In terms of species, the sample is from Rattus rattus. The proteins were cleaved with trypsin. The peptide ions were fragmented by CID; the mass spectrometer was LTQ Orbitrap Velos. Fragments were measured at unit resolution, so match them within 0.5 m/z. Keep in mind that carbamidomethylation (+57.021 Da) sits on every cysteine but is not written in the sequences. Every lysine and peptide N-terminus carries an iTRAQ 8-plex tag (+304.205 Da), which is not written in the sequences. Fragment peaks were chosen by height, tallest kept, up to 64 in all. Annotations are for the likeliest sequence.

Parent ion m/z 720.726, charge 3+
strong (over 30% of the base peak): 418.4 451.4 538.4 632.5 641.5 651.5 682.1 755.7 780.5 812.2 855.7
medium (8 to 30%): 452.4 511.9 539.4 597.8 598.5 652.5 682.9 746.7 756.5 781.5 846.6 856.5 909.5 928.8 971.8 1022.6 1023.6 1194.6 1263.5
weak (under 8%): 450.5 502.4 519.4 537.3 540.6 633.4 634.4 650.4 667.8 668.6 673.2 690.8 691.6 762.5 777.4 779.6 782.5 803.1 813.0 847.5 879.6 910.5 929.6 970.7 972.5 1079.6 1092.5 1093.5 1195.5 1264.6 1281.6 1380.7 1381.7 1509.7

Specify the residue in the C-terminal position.
K (lysine).

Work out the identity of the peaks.
b1+ 418.4; y1+ 451.4; y1+ isotope 452.4; b6++ 511.9; b2+ 519.4; y2+ 538.4; y2+ isotope 539.4; b8++ 597.8; b9-H2O++ 632.5; b9++ 641.5; y3+ 651.5; y3+ isotope 652.5; b10-H2O++ 682.1; b11-H2O++ 746.7; b11++ 755.7; y4-H2O+ 762.5; y4+ 780.5; b12-H2O++ 803.1; b12++ 812.2; b13-H2O++ 846.6; b13++ 855.7; y5+ 879.6; b5+ 909.5; b5+ isotope 910.5; b6+ 1022.6; b6+ isotope 1023.6; b7+ 1079.6; b8+ 1194.6; b8+ isotope 1195.5; b9+ 1281.6; b10+ 1380.7; b10+ isotope 1381.7; b11+ 1509.7

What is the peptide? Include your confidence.
ITDM[+15.9949]QLGDSVEISK (prob. 99%)

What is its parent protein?
Nuclear transcription factor, X-box binding 1 (Nfx1, A0ABK0M1C8, Rattus norvegicus), residues 914 to 927.

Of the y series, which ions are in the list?
y1, y2, y3, y4 and y5.